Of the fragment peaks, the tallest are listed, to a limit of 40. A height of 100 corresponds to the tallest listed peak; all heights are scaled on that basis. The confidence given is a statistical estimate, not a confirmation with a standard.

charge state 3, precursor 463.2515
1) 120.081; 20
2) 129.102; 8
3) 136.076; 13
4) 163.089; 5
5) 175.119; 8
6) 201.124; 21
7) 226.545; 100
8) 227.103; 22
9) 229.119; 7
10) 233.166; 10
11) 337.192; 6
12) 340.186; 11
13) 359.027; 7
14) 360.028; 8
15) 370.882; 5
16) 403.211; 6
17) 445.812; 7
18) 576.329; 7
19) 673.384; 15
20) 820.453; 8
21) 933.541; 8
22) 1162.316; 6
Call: VEPELFPC[Carbamidomethyl]LRK
Reliability: firm, 99%
Modified residues: carbamidomethylation on C8
Molecular formula: C63H102N16O17S
Share of listed intensity explained: 36%
Bonds covered: 5 of 10
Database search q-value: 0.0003
Observed mass: 1386.733 Da
Order not shown by the fragments: V1-E2, P3-E4, C8-K11
Ion assignments: 120.081 is Imm-F, 129.102 is y1-H2O, 201.124 is a2, 229.119 is b2, 337.192 is y5++, 340.186 is internal PEL, 576.329 is y4, 673.384 is y5, 820.453 is y6, 933.541 is y7

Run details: Origin (species): Fomitopsis pinicola. Proteins were digested with trypsin. Mass spectrometer used: Orbitrap Exploris 480.